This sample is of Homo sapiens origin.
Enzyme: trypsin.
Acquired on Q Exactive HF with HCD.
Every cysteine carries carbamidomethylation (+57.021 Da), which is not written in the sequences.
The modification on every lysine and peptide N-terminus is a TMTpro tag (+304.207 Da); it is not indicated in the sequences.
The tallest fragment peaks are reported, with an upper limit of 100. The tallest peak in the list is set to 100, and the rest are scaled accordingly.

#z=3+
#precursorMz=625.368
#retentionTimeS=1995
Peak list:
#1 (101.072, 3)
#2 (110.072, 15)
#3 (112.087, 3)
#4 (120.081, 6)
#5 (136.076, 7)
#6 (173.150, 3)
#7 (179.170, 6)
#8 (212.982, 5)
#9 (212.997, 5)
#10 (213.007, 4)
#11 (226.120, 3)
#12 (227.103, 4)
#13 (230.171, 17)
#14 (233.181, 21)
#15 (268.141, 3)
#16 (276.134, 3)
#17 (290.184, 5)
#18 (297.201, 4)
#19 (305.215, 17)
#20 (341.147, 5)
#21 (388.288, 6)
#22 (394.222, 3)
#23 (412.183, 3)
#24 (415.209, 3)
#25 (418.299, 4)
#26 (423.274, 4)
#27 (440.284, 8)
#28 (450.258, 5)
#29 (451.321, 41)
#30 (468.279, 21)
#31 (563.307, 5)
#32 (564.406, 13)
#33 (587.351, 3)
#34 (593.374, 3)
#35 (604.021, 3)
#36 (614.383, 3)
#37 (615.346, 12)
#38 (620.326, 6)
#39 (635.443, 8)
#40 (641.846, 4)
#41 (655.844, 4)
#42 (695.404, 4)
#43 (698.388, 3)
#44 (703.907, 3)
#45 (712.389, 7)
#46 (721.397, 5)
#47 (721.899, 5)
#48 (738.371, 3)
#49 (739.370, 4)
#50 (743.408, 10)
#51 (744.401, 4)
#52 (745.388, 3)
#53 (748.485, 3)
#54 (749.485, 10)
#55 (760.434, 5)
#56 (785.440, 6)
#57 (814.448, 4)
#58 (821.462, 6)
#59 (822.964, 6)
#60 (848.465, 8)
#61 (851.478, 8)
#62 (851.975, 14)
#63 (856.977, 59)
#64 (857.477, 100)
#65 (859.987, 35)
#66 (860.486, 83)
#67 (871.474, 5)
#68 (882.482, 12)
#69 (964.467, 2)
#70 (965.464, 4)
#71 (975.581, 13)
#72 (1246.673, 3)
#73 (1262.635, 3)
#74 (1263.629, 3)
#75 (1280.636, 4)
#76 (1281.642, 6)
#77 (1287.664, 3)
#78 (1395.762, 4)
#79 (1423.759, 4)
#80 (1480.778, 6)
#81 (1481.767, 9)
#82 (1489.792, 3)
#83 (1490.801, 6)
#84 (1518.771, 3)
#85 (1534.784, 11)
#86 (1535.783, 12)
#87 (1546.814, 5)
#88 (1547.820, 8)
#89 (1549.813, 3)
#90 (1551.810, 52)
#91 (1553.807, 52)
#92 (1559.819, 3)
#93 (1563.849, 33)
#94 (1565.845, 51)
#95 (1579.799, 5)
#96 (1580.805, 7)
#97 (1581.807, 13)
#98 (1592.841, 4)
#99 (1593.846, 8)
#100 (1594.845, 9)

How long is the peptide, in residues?
Its length is 10 residues.

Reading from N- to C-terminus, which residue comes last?
Lysine [K].

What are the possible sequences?
YFQRPENALK 99%

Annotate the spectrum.
451.321 y1, 468.279 b1, 305.215 intact tag, 975.581 y6, 564.406 y2, 882.482 b4-NH3, 615.346 b2, 749.485 y4, 743.408 b3, 635.443 y3, 440.284 a1, 136.076 Y immonium, 712.389 b9²⁺, 120.081 F immonium, 620.326 b7²⁺, 563.307 b6²⁺, 450.258 b4²⁺, 655.844 b8²⁺, 1423.759 b9, 101.072 Q immonium, 703.907 y9²⁺, 587.351 a2, 112.087 R-NH3 immonium

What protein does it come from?
Eukaryotic translation initiation factor 3 subunit A (EIF3A, Q14152), residues 4 to 13.